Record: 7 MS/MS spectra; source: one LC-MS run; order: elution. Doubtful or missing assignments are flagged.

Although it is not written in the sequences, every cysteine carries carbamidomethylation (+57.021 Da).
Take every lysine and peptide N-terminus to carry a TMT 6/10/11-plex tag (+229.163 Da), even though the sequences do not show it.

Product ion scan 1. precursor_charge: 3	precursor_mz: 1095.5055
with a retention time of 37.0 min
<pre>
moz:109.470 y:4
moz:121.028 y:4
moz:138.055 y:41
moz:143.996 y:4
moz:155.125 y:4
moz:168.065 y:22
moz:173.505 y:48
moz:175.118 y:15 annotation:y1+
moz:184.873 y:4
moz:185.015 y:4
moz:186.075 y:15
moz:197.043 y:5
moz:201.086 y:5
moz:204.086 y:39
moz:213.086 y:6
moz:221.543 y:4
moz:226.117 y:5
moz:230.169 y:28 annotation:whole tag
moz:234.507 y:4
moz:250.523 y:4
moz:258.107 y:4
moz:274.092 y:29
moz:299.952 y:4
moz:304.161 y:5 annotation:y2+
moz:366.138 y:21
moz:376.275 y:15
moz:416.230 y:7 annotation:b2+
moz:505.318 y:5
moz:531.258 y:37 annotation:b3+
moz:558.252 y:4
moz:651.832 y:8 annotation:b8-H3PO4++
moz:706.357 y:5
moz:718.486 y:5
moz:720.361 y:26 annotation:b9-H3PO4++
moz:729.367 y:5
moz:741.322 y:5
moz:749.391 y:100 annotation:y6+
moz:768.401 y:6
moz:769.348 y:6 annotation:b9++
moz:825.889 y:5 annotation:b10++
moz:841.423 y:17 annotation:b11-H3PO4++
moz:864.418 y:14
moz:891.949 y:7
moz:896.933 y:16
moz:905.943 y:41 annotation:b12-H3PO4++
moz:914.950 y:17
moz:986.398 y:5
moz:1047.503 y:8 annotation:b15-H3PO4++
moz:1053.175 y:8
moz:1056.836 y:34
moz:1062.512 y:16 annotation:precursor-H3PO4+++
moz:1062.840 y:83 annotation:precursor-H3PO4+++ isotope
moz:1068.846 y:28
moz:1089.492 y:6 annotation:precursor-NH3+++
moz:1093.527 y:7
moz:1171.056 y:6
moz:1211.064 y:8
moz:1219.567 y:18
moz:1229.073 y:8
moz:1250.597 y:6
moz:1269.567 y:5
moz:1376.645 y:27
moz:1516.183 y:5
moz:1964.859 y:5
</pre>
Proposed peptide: GEDSS[+79.9663]EEKHLEEPGETQNAFLNER at M+1 - very low / GEDS[+79.9663]SEEKHLEEPGETQNAFLNER at M+1 - very low / GEDSSEEKHLEEPGET[+79.9663]QN[+0.9840]AFLNER - very low
Precursor neutral mass: 3283.495 Da (M+1 peak)

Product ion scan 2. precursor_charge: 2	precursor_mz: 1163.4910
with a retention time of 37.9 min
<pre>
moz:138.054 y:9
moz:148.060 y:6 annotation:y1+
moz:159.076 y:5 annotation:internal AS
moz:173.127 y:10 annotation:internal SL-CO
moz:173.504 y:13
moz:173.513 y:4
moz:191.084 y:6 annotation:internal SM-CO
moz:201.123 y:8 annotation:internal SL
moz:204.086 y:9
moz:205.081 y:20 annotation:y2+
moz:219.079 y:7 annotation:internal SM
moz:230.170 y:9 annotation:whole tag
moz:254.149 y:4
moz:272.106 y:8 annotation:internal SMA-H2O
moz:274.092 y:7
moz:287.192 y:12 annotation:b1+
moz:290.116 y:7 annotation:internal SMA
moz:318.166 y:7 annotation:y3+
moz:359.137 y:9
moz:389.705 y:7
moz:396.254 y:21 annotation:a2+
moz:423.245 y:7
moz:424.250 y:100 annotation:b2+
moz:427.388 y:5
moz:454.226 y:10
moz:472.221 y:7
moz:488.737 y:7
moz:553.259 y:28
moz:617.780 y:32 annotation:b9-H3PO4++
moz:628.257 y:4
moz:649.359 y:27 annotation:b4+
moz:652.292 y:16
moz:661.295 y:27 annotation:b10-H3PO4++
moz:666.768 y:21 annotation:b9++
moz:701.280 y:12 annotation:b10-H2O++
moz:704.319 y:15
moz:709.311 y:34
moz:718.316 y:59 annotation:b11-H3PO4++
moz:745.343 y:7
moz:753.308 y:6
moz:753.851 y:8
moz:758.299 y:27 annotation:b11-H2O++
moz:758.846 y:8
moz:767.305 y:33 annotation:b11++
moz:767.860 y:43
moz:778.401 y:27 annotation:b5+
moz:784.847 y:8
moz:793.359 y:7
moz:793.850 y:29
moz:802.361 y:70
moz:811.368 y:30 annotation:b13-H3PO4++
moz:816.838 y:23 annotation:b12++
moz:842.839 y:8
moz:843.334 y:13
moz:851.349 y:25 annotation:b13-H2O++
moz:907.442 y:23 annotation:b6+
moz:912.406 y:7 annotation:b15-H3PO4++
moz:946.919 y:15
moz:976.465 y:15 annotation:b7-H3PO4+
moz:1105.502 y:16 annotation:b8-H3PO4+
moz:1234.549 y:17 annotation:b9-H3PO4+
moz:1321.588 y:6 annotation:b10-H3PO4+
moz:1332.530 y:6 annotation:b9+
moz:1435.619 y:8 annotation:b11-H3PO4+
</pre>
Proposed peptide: GHPQEES[+79.9663]EESNVSMASLGE - high
Monoisotopic mass: 2324.9671 Da
Precursor neutral mass: 2324.967 Da
Cleavage: one end was not made by the enzyme
Residues the ladder does not order: P3-Q4, S7-E9, S10-N11, S13-S16

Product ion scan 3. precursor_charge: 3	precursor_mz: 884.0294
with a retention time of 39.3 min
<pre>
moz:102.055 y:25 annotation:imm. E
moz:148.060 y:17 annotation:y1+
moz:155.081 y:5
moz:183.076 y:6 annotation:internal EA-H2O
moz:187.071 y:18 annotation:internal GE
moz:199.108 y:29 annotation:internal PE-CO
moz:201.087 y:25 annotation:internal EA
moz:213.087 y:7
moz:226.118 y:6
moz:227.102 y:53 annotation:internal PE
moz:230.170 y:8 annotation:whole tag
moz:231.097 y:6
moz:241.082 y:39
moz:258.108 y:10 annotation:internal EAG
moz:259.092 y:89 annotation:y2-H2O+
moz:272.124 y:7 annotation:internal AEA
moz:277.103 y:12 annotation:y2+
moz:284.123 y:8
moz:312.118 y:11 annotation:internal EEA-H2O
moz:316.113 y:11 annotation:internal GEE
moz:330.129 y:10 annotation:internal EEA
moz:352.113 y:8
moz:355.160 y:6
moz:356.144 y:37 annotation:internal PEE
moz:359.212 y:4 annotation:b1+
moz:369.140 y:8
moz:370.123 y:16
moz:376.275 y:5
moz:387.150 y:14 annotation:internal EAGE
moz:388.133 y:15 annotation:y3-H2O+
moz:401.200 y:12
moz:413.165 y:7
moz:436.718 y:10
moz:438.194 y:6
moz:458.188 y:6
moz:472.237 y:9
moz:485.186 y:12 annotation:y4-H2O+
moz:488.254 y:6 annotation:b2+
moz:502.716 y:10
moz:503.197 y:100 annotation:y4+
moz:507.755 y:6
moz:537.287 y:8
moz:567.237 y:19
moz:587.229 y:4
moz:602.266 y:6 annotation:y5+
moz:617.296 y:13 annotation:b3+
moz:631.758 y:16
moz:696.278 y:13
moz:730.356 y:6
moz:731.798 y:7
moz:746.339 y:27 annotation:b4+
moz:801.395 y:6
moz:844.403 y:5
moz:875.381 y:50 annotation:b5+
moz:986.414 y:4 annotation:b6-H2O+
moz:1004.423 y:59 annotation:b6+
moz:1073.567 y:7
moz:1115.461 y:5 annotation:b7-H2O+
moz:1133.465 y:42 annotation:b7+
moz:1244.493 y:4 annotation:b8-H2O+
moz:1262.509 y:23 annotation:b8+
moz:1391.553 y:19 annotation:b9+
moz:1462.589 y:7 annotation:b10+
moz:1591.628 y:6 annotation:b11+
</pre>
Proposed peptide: EEEEEEEEEAEAGEEAVPEEE - high
Monoisotopic mass: 2649.0664 Da
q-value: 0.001
Precursor neutral mass: 2649.066 Da
Cleavage: one end was not made by the enzyme
Residues the ladder does not order: A12-A16, P18-E19

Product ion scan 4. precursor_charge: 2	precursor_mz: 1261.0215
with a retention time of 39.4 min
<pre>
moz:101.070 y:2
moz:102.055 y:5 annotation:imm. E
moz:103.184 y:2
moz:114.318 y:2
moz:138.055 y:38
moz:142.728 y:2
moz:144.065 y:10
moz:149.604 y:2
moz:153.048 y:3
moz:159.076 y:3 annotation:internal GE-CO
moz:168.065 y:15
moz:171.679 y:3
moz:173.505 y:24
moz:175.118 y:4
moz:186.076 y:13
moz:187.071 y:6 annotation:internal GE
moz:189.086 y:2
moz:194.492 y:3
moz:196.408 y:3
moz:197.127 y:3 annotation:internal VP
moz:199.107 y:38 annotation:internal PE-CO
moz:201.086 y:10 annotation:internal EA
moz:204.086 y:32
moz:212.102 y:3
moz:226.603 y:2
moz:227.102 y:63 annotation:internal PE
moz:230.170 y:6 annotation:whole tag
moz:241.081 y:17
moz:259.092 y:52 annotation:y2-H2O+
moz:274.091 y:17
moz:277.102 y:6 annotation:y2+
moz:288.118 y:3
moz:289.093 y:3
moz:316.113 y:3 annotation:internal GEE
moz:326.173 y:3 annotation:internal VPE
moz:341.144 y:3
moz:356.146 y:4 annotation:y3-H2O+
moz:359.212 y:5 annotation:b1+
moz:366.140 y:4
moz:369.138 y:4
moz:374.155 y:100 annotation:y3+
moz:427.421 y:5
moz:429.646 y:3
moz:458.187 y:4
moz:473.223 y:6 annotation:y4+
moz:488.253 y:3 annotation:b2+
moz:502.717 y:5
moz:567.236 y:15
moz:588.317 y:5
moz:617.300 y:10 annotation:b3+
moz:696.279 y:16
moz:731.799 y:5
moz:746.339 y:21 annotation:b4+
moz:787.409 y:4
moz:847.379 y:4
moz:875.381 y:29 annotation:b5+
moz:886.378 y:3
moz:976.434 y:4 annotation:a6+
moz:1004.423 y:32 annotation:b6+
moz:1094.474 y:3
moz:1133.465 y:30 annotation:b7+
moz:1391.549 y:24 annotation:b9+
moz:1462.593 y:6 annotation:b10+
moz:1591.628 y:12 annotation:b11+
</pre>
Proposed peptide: EEEEEEEEEAEAGEEAVPEE - high
Monoisotopic mass: 2520.0238 Da
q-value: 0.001
Precursor neutral mass: 2520.028 Da
Cleavage: one end was not made by the enzyme
Residues the ladder does not order: A12-A16

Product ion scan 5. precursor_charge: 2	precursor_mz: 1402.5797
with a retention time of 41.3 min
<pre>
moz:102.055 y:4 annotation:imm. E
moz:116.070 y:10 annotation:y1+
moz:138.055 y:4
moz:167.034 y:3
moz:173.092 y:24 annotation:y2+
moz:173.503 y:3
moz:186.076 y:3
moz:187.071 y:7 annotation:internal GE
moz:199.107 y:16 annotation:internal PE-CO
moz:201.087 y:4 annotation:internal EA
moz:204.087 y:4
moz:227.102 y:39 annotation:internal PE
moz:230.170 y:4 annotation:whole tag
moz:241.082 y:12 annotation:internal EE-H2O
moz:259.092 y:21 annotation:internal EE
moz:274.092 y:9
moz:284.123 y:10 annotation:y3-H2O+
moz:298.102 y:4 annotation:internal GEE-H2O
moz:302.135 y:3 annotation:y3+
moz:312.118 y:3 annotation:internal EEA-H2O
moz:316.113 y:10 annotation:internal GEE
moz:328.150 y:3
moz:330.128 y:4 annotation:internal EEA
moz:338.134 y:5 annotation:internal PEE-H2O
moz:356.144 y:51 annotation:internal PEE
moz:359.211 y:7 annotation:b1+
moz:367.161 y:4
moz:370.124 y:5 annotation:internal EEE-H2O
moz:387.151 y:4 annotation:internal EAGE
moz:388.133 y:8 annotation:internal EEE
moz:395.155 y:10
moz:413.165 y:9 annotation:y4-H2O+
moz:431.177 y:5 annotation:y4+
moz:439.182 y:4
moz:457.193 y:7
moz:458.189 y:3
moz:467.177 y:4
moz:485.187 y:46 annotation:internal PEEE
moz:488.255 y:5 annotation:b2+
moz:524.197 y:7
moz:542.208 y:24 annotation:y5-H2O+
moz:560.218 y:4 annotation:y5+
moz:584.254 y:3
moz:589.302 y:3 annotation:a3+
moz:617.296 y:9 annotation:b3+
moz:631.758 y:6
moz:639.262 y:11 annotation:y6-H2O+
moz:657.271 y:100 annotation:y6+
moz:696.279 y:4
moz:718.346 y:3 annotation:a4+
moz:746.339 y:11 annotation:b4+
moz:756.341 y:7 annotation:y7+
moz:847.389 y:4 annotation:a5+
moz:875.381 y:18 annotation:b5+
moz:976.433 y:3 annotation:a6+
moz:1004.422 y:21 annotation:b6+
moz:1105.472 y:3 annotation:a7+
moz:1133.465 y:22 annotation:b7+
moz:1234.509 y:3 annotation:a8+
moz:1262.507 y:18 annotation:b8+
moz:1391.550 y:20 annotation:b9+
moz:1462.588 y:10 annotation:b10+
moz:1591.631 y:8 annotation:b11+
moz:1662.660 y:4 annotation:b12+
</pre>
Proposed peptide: EEEEEEEEEAEAGEEAVPEEEGP - high
Monoisotopic mass: 2803.1406 Da
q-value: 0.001
Precursor neutral mass: 2803.145 Da
Cleavage: one end was not made by the enzyme
Residues the ladder does not order: G13-A16

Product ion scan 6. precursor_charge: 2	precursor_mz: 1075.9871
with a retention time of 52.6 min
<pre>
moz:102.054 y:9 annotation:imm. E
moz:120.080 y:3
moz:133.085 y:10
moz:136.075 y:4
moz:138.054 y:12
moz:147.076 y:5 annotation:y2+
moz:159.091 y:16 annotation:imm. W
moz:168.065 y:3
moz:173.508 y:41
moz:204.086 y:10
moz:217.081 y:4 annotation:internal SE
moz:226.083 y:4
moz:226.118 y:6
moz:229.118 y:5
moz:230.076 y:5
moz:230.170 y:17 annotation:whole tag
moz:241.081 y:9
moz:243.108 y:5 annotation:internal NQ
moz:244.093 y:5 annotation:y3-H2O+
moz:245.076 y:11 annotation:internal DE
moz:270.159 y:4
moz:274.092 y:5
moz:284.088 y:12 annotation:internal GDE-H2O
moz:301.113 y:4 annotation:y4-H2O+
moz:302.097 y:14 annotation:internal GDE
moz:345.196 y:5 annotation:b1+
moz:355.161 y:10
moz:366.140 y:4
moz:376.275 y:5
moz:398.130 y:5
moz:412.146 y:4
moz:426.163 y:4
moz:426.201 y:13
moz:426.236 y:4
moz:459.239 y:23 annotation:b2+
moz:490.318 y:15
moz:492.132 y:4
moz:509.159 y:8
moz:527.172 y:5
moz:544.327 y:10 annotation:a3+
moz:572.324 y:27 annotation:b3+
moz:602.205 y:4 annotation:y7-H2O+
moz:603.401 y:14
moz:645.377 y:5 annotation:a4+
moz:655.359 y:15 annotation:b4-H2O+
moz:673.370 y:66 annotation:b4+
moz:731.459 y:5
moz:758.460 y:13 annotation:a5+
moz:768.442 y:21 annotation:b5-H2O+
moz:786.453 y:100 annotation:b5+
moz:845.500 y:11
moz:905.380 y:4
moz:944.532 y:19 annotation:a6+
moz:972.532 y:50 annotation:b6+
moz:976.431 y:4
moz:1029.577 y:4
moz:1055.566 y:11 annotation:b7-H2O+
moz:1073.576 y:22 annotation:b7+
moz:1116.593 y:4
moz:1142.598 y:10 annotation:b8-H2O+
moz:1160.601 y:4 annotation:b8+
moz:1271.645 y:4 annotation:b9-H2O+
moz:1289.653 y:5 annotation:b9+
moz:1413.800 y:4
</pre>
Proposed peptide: DNLTLWTSENQGDEGDAG - high
Monoisotopic mass: 2149.9603 Da
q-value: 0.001
Precursor neutral mass: 2149.960 Da
Cleavage: one end was not made by the enzyme
Residues the ladder does not order: N10-D16, A17-G18

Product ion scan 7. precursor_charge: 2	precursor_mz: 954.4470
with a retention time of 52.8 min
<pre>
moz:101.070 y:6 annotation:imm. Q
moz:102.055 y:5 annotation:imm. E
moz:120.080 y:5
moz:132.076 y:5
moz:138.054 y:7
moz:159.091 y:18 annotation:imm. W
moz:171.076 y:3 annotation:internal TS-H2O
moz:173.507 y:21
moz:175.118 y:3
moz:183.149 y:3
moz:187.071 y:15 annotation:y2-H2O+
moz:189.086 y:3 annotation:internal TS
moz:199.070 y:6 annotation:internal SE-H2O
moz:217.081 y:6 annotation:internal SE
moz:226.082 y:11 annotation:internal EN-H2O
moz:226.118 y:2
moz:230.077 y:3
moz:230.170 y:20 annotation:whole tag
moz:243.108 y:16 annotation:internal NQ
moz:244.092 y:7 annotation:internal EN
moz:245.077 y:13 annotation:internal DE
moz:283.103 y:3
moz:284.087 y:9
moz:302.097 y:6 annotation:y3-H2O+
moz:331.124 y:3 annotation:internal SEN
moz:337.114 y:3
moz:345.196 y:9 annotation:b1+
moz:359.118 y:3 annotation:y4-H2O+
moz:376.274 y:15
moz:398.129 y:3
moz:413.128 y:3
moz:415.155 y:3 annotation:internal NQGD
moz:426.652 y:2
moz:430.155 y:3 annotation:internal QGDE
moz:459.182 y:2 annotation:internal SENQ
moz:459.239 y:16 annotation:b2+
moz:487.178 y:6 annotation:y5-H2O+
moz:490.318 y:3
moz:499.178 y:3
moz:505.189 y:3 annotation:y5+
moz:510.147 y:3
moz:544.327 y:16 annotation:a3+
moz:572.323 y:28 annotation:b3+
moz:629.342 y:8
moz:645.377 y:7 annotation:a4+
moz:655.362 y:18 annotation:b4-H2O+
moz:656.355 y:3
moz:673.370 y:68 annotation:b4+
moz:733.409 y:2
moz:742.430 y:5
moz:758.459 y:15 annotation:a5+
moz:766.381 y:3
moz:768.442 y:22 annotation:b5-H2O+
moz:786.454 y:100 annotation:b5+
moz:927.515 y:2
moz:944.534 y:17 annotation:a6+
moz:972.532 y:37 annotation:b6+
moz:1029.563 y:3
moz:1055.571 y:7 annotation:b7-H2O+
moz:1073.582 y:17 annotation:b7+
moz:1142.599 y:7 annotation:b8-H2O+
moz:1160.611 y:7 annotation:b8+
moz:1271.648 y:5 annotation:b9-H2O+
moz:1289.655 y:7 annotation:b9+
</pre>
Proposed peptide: DNLTLWTSENQGDEG - high
Monoisotopic mass: 1906.8748 Da
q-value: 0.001
Precursor neutral mass: 1906.879 Da
Cleavage: one end was not made by the enzyme
Residues the ladder does not order: Q11-G15

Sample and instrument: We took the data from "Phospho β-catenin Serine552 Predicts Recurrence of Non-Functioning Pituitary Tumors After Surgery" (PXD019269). Sample organism: Homo sapiens. Sample conditions: material: pituitary tumour tissue; clinical group: non-functioning pituitary tumour; extract: TiO2 phosphopeptide enrichment; tmt channels: non-invasive/non-recurrent (126), invasive (127, 129), recurrent (130); fraction: bRPLC fraction 12. Protease: trypsin. Peptides were fragmented with HCD and the spectra were recorded on LTQ Orbitrap.